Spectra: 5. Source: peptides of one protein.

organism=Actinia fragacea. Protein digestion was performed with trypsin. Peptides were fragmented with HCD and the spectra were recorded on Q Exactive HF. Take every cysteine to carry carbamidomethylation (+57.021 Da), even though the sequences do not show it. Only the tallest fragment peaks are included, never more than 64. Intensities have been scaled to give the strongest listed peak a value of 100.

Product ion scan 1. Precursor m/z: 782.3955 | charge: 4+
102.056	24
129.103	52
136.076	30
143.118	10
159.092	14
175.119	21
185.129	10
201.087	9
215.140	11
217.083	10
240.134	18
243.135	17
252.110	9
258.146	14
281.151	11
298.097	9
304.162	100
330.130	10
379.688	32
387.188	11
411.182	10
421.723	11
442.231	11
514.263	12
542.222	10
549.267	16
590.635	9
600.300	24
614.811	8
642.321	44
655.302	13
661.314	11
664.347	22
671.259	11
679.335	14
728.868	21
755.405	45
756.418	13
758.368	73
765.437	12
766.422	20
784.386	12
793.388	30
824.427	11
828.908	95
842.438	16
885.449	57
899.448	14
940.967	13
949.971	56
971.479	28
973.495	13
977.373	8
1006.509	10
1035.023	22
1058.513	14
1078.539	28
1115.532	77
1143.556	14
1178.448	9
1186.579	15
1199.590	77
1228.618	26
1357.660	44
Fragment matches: 175.119: y1 +R, 304.162: y2 +E, 661.314: y5 +EID, 758.368: y6 +P, 379.688: y6 2+, 973.495: y8 +SK, 1199.590: y10 +PE, 600.300: y10 2+, 664.347: y11 2+ +K, 728.868: y12 2+ +E, 793.388: y13 2+ +Q[Deamidated], 828.908: y14 2+ +A, 885.449: y15 2+ +I, 590.635: y15 3+, 949.971: y16 2+ +E, 1006.509: y17 2+ +L, 1035.023: y18 2+ +G, 1078.539: y19 2+ +S, 1186.579: y21 2+ +SE, 514.263: b4, 642.321: b5 +Q, 755.405: b6 +I, 842.438: b7 +S, 421.723: b7 2+, 971.479: b8 +E, 1058.513: b9 +S, 1115.532: b10 +G, 1228.618: b11 +L, 614.811: b11 2+, 1357.660: b12 +E, 679.335: b12 2+, 784.386: y13-H2O 2+, 940.967: y16-H2O 2+, 824.427: b7-H2O, 549.267: b10-H2O 2+, 102.056: a1, 185.129: int(IA), 201.087: int(AQ[Deamidated]), 215.140: int(LE-CO), 217.083: int(SE), 240.134: int(EK-H2O), 243.135: int(LE), 258.146: int(EK), 330.130: int(AQ[Deamidated]E), 387.188: int(Q[Deamidated]EK), 442.231: int(KPES)
Peptide call: ERLDQISESGLEIAQ[Deamidated]EKPESKPEIDER
P(correct): 0.98

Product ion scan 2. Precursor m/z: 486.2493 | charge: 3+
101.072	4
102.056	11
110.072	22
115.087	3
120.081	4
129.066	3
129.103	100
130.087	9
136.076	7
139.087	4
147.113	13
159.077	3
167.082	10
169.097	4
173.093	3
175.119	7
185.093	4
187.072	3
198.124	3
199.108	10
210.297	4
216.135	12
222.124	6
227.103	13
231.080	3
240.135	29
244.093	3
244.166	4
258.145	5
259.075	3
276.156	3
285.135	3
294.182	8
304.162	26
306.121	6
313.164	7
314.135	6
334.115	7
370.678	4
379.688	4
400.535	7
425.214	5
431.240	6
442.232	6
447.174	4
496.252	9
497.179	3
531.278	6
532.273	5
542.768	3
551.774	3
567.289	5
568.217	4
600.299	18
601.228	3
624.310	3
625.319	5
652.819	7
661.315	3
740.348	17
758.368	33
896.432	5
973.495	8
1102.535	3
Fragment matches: 175.119: y1 +R, 304.162: y2 +E, 532.273: y4 +ID, 661.315: y5 +E, 758.368: y6 +P, 379.688: y6 2+, 973.495: y8 +SK, 1102.535: y9 +E, 551.774: y9 2+, 600.299: y10 2+ +P, 400.535: y10 3+, 258.145: b2 +EK, 542.768: y9-H2O 2+, 240.135: b2-H2O, 169.097: b3-H2O 2+, 102.056: a1, 314.135: int(PES), 442.232: int(KPES)
Peptide call: EKPESKPEIDER
P(correct): 0.99

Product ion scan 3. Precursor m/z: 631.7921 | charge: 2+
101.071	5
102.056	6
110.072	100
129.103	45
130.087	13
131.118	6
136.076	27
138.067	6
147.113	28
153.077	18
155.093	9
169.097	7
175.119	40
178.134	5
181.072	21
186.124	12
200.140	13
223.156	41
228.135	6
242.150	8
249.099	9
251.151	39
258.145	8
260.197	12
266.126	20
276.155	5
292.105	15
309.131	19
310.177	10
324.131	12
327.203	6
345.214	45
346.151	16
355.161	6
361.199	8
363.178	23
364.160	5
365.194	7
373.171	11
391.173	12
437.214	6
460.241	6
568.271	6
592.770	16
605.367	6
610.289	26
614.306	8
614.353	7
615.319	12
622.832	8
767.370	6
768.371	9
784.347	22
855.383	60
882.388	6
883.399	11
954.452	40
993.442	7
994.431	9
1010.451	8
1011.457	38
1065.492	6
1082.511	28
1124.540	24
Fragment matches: 175.119: y1 +R, 568.271: y4 +ETY, 784.347: y6 +SE, 855.383: y7 +A, 954.452: y8 +V, 1082.511: y9 +Q, 181.072: b1 +[Carbamyl]-H, 309.131: b2 +Q, 1065.492: y9-NH3, 292.105: b2-NH3, 391.173: b3-NH3, 153.077: a1, 258.145: int(VAS), 101.071: Imm-Q, 102.056: Imm-E, 110.072: Imm-H, 136.076: Imm-Y
Peptide call: [Carbamyl]-HQVASEETYR
P(correct): 0.85

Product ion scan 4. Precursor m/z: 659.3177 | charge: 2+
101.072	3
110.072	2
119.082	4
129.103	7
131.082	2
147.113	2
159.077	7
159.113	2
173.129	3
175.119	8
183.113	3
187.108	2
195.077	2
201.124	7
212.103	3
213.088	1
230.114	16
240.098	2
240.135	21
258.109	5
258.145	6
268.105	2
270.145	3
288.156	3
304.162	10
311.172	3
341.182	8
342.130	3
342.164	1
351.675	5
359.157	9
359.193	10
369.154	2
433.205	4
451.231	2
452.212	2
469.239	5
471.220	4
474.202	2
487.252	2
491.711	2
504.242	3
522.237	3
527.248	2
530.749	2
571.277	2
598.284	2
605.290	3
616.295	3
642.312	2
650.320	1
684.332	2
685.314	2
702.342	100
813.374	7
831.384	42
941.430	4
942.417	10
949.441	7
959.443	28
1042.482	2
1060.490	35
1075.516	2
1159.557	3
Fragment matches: 175.119: y1 +R, 304.162: y2 +E, 433.205: y3 +E, 504.242: y4 +A, 605.290: y5 +T, 702.342: y6 +P, 351.675: y6 2+, 831.384: y7 +E, 959.443: y8 +Q, 1060.490: y9 +T, 530.749: y9 2+, 1159.557: y10 +V, 159.077: b2 +AS, 258.145: b3 +V, 359.193: b4 +T, 487.252: b5 +Q, 616.295: b6 +E, 684.332: y6-H2O, 685.314: y6-NH3, 813.374: y7-H2O, 941.430: y8-H2O, 942.417: y8-NH3, 471.220: y8-H2O 2+, 1042.482: y9-H2O, 522.237: y9-NH3 2+, 571.277: y10-H2O 2+, 240.135: b3-H2O, 341.182: b4-H2O, 469.239: b5-H2O, 598.284: b6-H2O, 131.082: a2, 159.113: int(SV-CO), 173.129: int(VT-CO), 183.113: int(VT-H2O), 187.108: int(SV), 201.124: int(VT), 212.103: int(TQ-H2O), 230.114: int(TQ), 240.098: int(QE-H2O), 258.109: int(QE), 270.145: int(PTA), 288.156: int(SVT), 359.157: int(TQE), 101.072: Imm-Q
Peptide call: ASVTQEPTAEER
P(correct): 0.99

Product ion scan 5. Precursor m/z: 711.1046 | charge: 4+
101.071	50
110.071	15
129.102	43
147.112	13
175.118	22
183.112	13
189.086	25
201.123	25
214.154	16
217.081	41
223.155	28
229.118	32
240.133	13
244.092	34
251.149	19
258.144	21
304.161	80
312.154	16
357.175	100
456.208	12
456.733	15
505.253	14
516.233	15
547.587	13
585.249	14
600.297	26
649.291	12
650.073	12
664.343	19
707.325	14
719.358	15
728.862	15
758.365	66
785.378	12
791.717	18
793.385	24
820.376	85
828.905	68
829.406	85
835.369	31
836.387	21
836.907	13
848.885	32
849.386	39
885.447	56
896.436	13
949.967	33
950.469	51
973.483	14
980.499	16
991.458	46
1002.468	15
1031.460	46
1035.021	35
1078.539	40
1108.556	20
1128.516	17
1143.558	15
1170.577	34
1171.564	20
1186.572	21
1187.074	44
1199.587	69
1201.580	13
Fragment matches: 175.118: y1 +R, 304.161: y2 +E, 758.365: y6, 973.483: y8 +SK, 1199.587: y10 +PE, 600.297: y10 2+, 664.343: y11 2+ +K, 728.862: y12 2+ +E, 793.385: y13 2+ +Q[Deamidated], 828.905: y14 2+ +A, 885.447: y15 2+ +I, 949.967: y16 2+ +E, 1035.021: y18 2+ +GL, 1078.539: y19 2+ +S, 719.358: y19 3+, 1186.572: y21 2+ +SE, 229.118: b2 +LD, 357.175: b3 +Q, 201.123: a2, 240.133: int(SGL-H2O), 258.144: int(SGL), 101.071: Imm-Q, 829.406: y14 2+ iso1, 950.469: y16 2+ iso1, 1187.074: y21 2+ iso1
Peptide call: LDQISESGLEIAQ[Deamidated]EKPESKPEIDER
P(correct): 0.99

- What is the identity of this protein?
  Spectrin beta chain (LOC116290061, A0A6P8HCV3, Actinia tenebrosa).